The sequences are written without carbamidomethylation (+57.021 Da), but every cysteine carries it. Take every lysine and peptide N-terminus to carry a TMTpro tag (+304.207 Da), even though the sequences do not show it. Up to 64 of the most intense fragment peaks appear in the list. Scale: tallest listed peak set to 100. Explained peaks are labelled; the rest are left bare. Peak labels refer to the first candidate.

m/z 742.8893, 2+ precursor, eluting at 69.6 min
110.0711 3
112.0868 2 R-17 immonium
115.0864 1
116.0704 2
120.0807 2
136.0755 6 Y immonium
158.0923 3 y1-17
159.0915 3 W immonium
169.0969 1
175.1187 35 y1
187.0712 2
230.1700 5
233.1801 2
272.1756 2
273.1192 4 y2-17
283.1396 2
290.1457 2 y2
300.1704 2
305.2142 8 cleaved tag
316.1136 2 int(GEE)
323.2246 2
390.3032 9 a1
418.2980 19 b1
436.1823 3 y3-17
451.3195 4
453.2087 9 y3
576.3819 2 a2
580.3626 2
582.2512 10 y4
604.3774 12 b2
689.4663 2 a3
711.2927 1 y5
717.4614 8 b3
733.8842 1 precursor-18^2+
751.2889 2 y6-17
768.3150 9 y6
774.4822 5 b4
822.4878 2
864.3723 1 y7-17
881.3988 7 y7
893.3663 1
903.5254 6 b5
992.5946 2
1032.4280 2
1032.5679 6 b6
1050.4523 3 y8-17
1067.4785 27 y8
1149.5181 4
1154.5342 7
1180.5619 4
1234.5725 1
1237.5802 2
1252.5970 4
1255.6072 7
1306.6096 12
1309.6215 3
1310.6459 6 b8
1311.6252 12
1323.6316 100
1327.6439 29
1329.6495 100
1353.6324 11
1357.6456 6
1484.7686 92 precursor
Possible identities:
1) IWIGEEYDR - 99%
Modified residues: only the fixed ones
Molecular formula: C62[13C]7H102N14[15N]2O20
Calculated monoisotopic mass: 1483.7632 Da
Intensity explained: 47%
Bond coverage: 8 of 8
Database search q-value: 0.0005
Protein match: Dmx-like 2 (Dmxl2, F1M3W5)
Protein positions: 2719-2727
Protein's organism: Rattus norvegicus
Observed mass: 1483.764 Da
Order not fixed by the main ion series: none

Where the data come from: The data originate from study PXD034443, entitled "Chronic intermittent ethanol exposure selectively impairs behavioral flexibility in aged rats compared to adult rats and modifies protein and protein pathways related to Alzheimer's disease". Taxon: Rattus norvegicus. Conditions of this sample: material: hippocampus; time: young adult (8 weeks old at start); tmt mix: ethanol gavage and water gavage rats; fraction: 24. Digestion of the proteins employed trypsin. Note that the instrument was Q Exactive HF.